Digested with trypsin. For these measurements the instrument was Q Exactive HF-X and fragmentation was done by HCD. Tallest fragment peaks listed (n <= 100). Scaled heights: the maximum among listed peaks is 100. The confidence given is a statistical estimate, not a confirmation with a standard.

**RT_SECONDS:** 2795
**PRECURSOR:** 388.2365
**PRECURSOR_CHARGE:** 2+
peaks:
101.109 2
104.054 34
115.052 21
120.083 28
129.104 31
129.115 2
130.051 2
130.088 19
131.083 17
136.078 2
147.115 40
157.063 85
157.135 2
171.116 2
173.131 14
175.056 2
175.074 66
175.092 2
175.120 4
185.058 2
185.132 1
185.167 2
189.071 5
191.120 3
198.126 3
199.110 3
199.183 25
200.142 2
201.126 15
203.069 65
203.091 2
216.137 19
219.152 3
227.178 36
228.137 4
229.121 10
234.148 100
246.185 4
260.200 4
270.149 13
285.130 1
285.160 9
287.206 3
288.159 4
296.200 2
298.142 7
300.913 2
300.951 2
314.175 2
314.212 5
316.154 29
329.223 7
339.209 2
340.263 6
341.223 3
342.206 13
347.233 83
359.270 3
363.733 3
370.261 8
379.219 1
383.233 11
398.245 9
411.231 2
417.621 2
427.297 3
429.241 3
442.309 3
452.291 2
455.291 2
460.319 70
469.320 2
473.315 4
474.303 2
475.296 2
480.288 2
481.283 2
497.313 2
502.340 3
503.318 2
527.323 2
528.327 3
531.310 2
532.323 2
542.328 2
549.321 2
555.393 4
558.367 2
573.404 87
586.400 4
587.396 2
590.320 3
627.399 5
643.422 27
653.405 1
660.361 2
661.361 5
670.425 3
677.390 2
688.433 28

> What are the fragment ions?
101.109 → K immonium
129.104 → y1-H2O
130.088 → y1-NH3
147.115 → y1
173.131 → internal-LS-CO
175.074 → a2
185.058 → b2-H2O
199.183 → internal-LL-CO
201.126 → internal-LS
203.069 → b2
216.137 → y2-H2O
227.178 → internal-LL
229.121 → internal-DL
234.148 → y2
287.206 → y5^2
288.159 → a3
296.200 → internal-LLS-H2O
298.142 → b3-H2O
314.212 → internal-LLS
316.154 → b3
329.223 → y3-H2O
340.263 → internal-LLL
342.206 → internal-DLL
347.233 → y3
411.231 → b4-H2O
427.297 → internal-LLLS
429.241 → b4
442.309 → y4-H2O
455.291 → internal-DLLL
460.319 → y4
542.328 → b5
555.393 → y5-H2O
573.404 → y5
670.425 → y6-H2O
688.433 → y6

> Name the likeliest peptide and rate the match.
SDLLLSK (confident, 99%)

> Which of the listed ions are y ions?
y1, y2, y3, y4, y5 and y6.

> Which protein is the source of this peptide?
Aldehyde-alcohol dehydrogenase (adhE, A0AB35G039, Leuconostoc gelidum), residues 253 to 259.

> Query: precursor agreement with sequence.
Error in ppm: +12.5 (calculated m/z 388.2316).

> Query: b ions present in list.
b2, b3, b4 and b5.